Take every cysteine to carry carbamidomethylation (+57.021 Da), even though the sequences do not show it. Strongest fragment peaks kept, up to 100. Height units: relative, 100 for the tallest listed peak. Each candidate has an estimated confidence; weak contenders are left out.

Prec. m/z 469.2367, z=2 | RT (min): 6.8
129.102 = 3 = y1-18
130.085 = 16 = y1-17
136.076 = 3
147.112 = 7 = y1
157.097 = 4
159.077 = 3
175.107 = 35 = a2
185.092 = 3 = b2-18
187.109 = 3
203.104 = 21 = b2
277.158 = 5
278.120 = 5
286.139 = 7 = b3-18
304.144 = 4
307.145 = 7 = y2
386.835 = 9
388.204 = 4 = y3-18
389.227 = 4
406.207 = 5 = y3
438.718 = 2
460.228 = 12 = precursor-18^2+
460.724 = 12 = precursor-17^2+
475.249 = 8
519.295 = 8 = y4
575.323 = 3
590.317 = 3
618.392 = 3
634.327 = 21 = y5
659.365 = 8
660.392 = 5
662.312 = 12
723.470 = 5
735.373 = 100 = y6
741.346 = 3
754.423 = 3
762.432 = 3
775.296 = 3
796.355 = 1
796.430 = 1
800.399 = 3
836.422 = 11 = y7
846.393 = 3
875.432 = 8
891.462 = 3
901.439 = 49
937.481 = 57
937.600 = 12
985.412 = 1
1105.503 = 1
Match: TTTDIVCK
Estimated confidence: 0.99
Mods: only the fixed ones | Calculated mass: 936.4586 Da | Precursor error: +0.2 ppm

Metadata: Conditions of this sample: organism: Schwanniomyces etchellsii; strain: CECT 11406; material: yeast cells. The proteins were cleaved with trypsin. Mass spectrometer used: TripleTOF 6600+.